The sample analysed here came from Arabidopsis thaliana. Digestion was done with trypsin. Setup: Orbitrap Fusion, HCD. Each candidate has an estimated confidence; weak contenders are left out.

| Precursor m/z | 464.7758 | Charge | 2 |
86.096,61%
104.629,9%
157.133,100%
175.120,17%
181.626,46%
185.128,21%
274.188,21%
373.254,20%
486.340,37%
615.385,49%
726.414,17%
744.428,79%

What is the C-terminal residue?
R (arginine).

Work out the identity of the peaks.
175.12 -> y1 +R, 274.19 -> y2 +V, 373.25 -> y3 +V, 486.34 -> y4 +L, 615.39 -> y5 +E, 744.43 -> y6 +E, 185.13 -> b2 +AL, 726.41 -> y6-H2O, 157.13 -> a2, 86.10 -> imm(L/I)

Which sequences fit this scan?
* ALEELVVR, firm, 99%

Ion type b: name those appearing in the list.
b2.

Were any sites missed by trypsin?
Missed cleavages: none.